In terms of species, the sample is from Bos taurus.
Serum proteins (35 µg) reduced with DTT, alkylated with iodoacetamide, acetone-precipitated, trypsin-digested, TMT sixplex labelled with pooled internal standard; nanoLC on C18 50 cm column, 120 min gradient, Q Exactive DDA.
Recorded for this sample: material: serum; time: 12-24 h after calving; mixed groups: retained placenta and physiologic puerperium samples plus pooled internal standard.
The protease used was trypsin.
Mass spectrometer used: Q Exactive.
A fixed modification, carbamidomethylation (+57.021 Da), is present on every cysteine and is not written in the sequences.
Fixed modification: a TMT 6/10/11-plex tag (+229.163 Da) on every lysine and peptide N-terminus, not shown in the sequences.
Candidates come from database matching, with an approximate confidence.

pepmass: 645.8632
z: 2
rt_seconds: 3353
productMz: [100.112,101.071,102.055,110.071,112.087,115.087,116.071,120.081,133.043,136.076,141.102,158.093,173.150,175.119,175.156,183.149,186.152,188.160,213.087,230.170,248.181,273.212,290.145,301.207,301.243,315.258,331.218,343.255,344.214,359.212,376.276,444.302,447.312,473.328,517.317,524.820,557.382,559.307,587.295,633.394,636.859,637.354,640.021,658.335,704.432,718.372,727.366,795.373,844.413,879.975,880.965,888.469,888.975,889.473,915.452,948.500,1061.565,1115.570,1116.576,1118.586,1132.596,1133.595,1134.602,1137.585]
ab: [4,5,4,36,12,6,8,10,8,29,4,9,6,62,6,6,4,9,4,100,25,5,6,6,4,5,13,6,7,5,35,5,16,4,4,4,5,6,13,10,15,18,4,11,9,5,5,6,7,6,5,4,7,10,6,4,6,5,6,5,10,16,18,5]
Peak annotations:
376.28,y1 +K
447.31,y2 +A
633.39,y3 +W
704.43,y4 +A
344.21,b1 +N
587.30,b3 +NE
658.34,b4 +A
844.41,b5 +W
915.45,b6 +A
559.31,a3
636.86,precursor-H2O^2
637.35,precursor-NH3^2
102.06,immonium E
230.17,cleaved tag
Ranked matches:
1) NNEAWAK (confidence 95%)
Mods: only the fixed ones
Formula: C52[13C]8H93N13[15N]2O16
Precursor mass error: -1.2 ppm
Explained intensity: 36%
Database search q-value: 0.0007
Protein match: Serotransferrin (TF, Q29443)
Taxon: Bos taurus
Specificity: one end was not made by the enzyme